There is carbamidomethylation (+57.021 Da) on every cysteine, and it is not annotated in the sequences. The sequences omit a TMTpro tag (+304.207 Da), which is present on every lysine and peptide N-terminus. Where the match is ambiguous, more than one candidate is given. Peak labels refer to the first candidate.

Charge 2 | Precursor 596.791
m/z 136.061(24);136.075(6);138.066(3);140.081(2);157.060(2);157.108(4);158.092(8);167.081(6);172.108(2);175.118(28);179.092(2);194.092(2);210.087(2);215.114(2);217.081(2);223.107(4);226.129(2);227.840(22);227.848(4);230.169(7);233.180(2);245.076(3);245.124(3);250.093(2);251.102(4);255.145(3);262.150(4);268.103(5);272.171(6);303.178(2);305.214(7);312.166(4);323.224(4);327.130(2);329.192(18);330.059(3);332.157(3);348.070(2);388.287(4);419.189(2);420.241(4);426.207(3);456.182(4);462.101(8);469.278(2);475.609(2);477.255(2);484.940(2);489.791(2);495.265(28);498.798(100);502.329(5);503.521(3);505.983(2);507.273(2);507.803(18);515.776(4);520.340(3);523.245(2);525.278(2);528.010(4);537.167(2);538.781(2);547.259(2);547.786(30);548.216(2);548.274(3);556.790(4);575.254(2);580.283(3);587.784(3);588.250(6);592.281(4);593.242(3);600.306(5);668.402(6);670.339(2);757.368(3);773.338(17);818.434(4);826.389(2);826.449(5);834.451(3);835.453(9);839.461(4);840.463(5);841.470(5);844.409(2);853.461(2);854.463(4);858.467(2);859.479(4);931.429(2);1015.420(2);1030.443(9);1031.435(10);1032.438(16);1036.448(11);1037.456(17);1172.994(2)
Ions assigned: 136.075 (immonium Y); 157.108 (y1-H2O); 158.092 (y1-NH3); 175.118 (y1); 245.124 (y2-NH3); 262.150 (y2); 305.214 (cleaved tag); 332.157 (y3-NH3); 419.189 (y4-NH3); 420.241 (b1); 507.273 (b2); 523.245 (y5); 587.784 (prec-H2O 2+); 670.339 (b3); 757.368 (b4); 773.338 (y7); 826.389 (b5-H2O); 931.429 (b6)
What it could be: {"DSYSSSSR": "probable, 90%"}
Chemical formula: C42[13C]7H78N12[15N]2O20; Calculated mass: 1191.5692 Da; Backbone bonds with an ion: 6 of 7; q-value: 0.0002; Neutral mass: 1191.567 Da

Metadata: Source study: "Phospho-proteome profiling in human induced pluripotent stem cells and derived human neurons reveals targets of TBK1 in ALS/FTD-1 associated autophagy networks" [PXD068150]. Sample from Homo sapiens. The peptides result from digestion with trypsin. Fragmentation method: HCD.